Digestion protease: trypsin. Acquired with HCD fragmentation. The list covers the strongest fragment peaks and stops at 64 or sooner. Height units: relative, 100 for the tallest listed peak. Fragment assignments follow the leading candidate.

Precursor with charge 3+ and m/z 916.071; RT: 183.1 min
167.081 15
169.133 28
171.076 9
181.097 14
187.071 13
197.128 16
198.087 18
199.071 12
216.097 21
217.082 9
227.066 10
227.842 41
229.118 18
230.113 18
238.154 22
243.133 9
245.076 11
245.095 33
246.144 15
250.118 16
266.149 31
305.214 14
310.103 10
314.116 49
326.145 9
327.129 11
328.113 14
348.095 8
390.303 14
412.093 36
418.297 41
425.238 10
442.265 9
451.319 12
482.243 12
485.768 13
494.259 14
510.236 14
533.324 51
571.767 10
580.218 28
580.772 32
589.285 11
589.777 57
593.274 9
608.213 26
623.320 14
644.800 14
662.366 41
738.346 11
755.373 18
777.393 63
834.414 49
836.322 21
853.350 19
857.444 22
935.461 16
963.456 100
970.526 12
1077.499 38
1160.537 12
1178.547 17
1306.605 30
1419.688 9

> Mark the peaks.
246.144 = y_2, 442.265 = y_4, 853.350 = y_7, 418.297 = b_1, 533.324 = b_2, 662.366 = b_3, 777.393 = b_4, 834.414 = b_5, 963.456 = b_6, 1077.499 = b_7, 1178.547 = b_8, 1306.605 = b_9, 1419.688 = b_10, 229.118 = y_2-NH3, 425.238 = y_4-NH3, 755.373 = y_7-H3PO4, 836.322 = y_7-NH3, 1160.537 = b_8-H2O, 390.303 = a_1, 935.461 = a_6, 169.133 = internal PV-CO, 187.071 = internal GE, 197.128 = internal PV, 198.087 = internal NT-H2O, 199.071 = internal DT-H2O, 216.097 = internal NT, 217.082 = internal DT, 227.066 = internal DE-H2O, 230.113 = internal TQ, 243.133 = internal IE, 245.076 = internal DE, 245.095 = internal PM[+15.9949], 412.093 = internal PM[+15.9949]S[+79.9663], 608.213 = internal PM[+15.9949]S[+79.9663]PV, 305.214 = tag ion

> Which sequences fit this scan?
{"[+304.2071]-IDEDGENTQIEDTEPM[+15.9949]S[+79.9663]PVLN": 0.99}

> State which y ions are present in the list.
y2, y4 and y7.

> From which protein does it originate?
TP53-binding protein 1 (TP53BP1, Q12888), residues 536 to 556.